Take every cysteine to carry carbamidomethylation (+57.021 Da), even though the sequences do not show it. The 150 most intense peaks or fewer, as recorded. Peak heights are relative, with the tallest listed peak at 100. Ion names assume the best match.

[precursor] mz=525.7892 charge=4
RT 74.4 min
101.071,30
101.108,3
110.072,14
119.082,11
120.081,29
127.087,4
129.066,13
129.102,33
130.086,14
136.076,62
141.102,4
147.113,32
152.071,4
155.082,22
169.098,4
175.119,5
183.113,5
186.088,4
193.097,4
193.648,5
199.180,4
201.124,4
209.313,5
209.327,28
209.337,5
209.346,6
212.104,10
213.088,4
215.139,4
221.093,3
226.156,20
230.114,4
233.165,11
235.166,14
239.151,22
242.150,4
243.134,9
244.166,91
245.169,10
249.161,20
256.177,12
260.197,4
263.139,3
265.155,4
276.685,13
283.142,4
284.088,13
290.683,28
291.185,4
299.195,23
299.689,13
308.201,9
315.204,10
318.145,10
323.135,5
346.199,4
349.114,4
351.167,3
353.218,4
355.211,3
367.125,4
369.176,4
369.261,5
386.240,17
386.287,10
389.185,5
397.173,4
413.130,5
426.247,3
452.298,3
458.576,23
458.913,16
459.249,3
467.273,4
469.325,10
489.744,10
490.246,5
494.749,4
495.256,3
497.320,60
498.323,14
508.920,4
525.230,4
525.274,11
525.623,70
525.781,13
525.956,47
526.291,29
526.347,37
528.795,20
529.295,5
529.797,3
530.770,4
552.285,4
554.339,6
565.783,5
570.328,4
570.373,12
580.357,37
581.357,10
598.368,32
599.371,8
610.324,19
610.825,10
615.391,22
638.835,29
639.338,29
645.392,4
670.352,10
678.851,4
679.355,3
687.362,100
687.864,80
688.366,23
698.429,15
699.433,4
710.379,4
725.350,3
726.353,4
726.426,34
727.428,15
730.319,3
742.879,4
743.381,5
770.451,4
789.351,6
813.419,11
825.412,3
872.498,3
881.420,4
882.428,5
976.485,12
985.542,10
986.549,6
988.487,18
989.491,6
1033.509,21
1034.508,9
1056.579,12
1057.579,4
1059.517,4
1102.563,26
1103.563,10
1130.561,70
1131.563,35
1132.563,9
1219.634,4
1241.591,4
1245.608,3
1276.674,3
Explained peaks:
| m/z | ion |
|---|---|
| 147.113 | y1 +K |
| 244.166 | y2 +P |
| 315.204 | y3 +A |
| 386.240 | y4 +A |
| 770.451 | y7 +LRD |
| 985.542 | y9 +NT |
| 1056.579 | y10 +A |
| 528.795 | y10++ |
| 1219.634 | y11 +Y |
| 610.324 | y11++ |
| 1276.674 | y12 +G |
| 638.835 | y12++ |
| 687.362 | y13++ +P |
| 458.576 | y13+++ |
| 256.177 | b2 +VR |
| 369.261 | b3 +I |
| 497.320 | b4 +Q |
| 249.161 | b4++ |
| 598.368 | b5 +T |
| 299.689 | b5++ |
| 726.426 | b6 +Q |
| 129.102 | y1-H2O |
| 130.086 | y1-NH3 |
| 226.156 | y2-H2O |
| 678.851 | y13-NH3++ |
| 742.879 | y14-NH3++ |
| 239.151 | b2-NH3 |
| 120.081 | b2-NH3++ |
| 580.357 | b5-H2O |
| 290.683 | b5-H2O++ |
| 469.325 | a4 |
| 570.373 | a5 |
| 698.429 | a6 |
| 127.087 | int(PG-CO) |
| 141.102 | int(AP-CO) |
| 155.082 | int(PG) |
| 169.098 | int(AP) |
| 186.088 | int(AN) |
| 193.097 | int(GY-CO) |
| 212.104 | int(QT-H2O) |
| 215.139 | int(TL) |
| 221.093 | int(GY) |
| 230.114 | int(QT) |
| 242.150 | int(IQ) |
| 283.142 | int(QPG) |
| 318.145 | int(PGY) |
| 389.185 | int(PGYA) |
| 101.071 | immonium Q |
| 101.108 | immonium K |
| 136.076 | immonium Y |
| 245.169 | y2 M+1 |
| 291.185 | b5-H2O++ M+1 |
| 458.913 | y13+++ M+1 |
| 459.249 | y13+++ M+2 |
| 498.323 | b4 M+1 |
| 529.295 | y10++ M+1 |
| 529.797 | y10++ M+2 |
| 581.357 | b5-H2O M+1 |
| 599.371 | b5 M+1 |
| 610.825 | y11++ M+1 |
| 639.338 | y12++ M+1 |
| 679.355 | y13-NH3++ M+1 |
| 687.864 | y13++ M+1 |
| 688.366 | y13++ M+2 |
| 699.433 | a6 M+1 |
| 727.428 | b6 M+1 |
| 743.381 | y14-NH3++ M+1 |
| 986.549 | y9 M+1 |
| 1057.579 | y10 M+1 |
Peptide call: VRIQTQPGYANTLRDAAPK via the M+1 peak [good, 90%]
Chemical formula: C91H151N29O28 | Calculated mass: 2098.1283 Da | Share of listed intensity explained: 59% | Backbone bonds with an ion: 14 of 18 | Species: Homo sapiens | Order not shown by the fragments: V1-R2, N11-T12, L13-D15

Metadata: This sample is of Homo sapiens origin. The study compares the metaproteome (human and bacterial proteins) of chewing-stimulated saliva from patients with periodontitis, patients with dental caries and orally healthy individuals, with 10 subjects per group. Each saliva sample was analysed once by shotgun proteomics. The digestion used trypsin. For these spectra the fragmentation method was HCD.